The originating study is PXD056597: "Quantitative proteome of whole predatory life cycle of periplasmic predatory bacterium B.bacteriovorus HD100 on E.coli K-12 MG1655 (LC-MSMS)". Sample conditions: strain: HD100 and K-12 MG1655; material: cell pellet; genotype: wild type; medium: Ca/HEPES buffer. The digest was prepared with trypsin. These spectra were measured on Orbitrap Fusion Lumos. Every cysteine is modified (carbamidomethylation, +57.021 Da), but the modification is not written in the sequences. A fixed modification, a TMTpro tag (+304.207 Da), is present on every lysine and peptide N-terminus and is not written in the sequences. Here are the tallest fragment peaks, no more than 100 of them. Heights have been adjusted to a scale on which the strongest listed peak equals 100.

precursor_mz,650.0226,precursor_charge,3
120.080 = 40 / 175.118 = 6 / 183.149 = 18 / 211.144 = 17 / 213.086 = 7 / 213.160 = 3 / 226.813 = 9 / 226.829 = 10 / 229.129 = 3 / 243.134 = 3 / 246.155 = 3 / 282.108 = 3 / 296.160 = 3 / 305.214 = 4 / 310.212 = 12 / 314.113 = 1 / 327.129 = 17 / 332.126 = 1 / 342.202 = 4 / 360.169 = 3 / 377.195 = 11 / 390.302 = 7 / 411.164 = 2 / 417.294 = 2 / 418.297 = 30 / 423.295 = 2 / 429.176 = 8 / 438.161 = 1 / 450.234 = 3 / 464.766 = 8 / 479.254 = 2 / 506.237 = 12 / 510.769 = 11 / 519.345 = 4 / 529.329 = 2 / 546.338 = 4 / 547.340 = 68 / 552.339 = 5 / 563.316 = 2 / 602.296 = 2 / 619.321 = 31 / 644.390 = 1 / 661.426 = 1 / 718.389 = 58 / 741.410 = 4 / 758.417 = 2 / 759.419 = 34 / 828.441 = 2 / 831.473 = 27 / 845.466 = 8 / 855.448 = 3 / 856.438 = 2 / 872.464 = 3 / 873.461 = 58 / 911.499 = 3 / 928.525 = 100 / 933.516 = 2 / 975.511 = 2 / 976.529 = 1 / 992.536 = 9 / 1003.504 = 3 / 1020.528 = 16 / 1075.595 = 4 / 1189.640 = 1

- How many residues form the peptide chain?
  Residues: 14.

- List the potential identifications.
  IEPDNFPIVIEMAR
Match probability: 0.99

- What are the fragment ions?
  * 120.080 = F immonium
* 175.118 = y1
* 183.149 = PI-CO internal
* 211.144 = PI internal
* 213.086 = PD internal
* 213.160 = IV internal
* 229.129 = y2-NH3
* 243.134 = IE internal
* 246.155 = y2
* 305.214 = intact tag
* 310.212 = PIV internal
* 314.113 = EMA-H2O internal
* 327.129 = PDN internal
* 332.126 = EMA internal
* 342.202 = VIE internal
* 360.169 = y3-NH3
* 377.195 = y3
* 390.302 = a1
* 418.297 = b1
* 423.295 = PIVI internal
* 464.766 = y8++
* 506.237 = y4
* 519.345 = a2
* 529.329 = b2-H2O
* 547.340 = b2
* 552.339 = PIVIE internal
* 602.296 = y5-NH3
* 619.321 = y5
* 644.390 = b3
* 718.389 = y6
* 741.410 = b4-H2O
* 759.419 = b4
* 831.473 = y7
* 845.466 = a5
* 855.448 = b5-H2O
* 856.438 = b5-NH3
* 873.461 = b5
* 911.499 = y8-NH3
* 928.525 = y8
* 992.536 = a6
* 1003.504 = b6-NH3
* 1020.528 = b6
* 1075.595 = y9
* 1189.640 = y10

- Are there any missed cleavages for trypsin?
  Zero missed sites.

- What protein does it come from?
  Tetratricopeptide repeat protein (Bd0043, Q6MRN2), residues 116 to 129.

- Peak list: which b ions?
  b1, b2, b3, b4, b5 and b6.

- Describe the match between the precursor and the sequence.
  That is an error of 0.0 ppm, since the calculated m/z is 650.0226.